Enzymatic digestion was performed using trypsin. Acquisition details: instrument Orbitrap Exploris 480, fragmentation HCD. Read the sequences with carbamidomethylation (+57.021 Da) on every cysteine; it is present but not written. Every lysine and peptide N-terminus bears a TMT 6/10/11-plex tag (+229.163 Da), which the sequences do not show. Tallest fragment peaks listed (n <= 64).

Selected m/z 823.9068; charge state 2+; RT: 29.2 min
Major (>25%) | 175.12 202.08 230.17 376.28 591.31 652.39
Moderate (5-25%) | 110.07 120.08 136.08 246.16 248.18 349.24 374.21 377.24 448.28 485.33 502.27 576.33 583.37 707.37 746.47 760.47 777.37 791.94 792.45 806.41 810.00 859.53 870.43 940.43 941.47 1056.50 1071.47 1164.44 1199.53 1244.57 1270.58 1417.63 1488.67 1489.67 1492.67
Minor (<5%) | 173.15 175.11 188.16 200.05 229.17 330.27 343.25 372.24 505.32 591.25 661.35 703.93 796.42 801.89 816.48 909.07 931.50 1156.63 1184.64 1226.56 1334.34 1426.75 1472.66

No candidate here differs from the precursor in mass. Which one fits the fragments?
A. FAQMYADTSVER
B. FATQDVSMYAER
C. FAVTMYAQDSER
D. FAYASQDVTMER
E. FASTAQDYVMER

Option A, FAQMYADTSVER.

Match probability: 0.99
Matched peaks: 175.12 (y1) | 591.31 (y5) | 777.37 (y7) | 940.43 (y8) | 1071.47 (y9) | 1199.53 (y10) | 1270.58 (y11) | 377.24 (b1) | 448.28 (b2) | 576.33 (b3) | 707.37 (b4) | 870.43 (b5) | 941.47 (b6) | 1056.50 (b7) | 1244.57 (b9) | 1226.56 (b9-H2O) | 349.24 (a1) | 120.08 (F immonium) | 136.08 (Y immonium) | 230.17 (tag ion)